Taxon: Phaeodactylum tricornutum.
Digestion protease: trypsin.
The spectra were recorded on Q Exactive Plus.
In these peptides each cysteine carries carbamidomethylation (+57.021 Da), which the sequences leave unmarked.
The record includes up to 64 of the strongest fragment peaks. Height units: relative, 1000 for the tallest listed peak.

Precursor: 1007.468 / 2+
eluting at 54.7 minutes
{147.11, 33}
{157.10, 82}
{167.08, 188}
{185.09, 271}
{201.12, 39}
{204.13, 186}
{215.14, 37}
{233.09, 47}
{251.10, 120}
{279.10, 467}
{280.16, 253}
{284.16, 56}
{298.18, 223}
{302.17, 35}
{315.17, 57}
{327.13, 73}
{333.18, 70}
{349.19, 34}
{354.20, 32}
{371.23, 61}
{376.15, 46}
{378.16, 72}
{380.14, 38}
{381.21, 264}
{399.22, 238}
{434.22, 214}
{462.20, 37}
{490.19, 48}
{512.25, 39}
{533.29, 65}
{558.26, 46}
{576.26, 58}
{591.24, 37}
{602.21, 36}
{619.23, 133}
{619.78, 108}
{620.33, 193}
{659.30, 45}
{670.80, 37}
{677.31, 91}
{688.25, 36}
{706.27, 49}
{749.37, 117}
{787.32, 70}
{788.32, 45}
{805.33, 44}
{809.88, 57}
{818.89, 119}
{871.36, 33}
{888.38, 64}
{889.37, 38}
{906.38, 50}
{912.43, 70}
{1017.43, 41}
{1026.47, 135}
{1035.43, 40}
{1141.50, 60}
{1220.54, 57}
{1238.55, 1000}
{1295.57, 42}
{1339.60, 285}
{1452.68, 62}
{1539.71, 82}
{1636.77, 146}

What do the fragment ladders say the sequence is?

Converting the precursor at m/z 1007.468 (2+) to neutral mass gives 2012.921 Da.

From a start of water plus a proton (19.018), the y ions read from the C-terminal end:
y1 147.11: +128.09 = K
y2 204.13: +57.02 = G
y3 333.18: +129.05 = E
y4 434.22: +101.04 = T
y5 533.29: +99.07 = V
y6 620.33: +87.04 = S
y7 749.37: +129.04 = E
y8 912.43: +163.06 = Y
y9 1026.47: +114.04 = N
y10 1141.50: +115.03 = D
y11 1238.55: +97.05 = P
y12 1339.60: +101.05 = T
y13 1452.68: +113.08 = L/I
y14 1539.71: +87.03 = S
y15 1636.77: +97.06 = P
What remains between the final y ion and the whole peptide (MH+)? 377.16 = residues not identified by this step

b series, read from the N-terminus, beginning at a proton (1.007):
b2 279.10: +278.09 = a gap, perhaps D + Y, or F + M, or M + M(+15.99)
b3 378.16: +99.06 = V

Sequence with mass gaps: <gap 278.09>VPSLTPDNYESVTEGK. L is written for L/I.

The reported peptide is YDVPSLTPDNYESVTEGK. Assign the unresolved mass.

Gap 278.09 -> YD (278.090)
Its calculated mass is 2012.921 Da, and the precursor gives 2012.921.

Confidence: 99%
Fragment matches: y1 at 147.11; int(PS-CO) at 157.10; int(PS-H2O) at 167.08; int(PS) at 185.09; int(SL) at 201.12; y2 at 204.13; int(LT) at 215.14; a2 at 251.10; b2 at 279.10; int(PSL-H2O) at 280.16; int(VPS) at 284.16; int(PSL) at 298.18; int(SLT) at 302.17; y3-H2O at 315.17; int(PDN) at 327.13; y3 at 333.18; b3 at 378.16; int(YES) at 380.14; int(PSLT) at 399.22; y4 at 434.22; int(PDNY) at 490.19; y5 at 533.29; int(PDNYE) at 619.23; y11++ at 619.78; y6 at 620.33; int(PDNYES) at 706.27; y7 at 749.37; y15-H2O++ at 809.88; y15++ at 818.89; y8 at 912.43; y9 at 1026.47; y10 at 1141.50; y11-H2O at 1220.54; y11 at 1238.55; y12 at 1339.60; y13 at 1452.68; y14 at 1539.71; y15 at 1636.77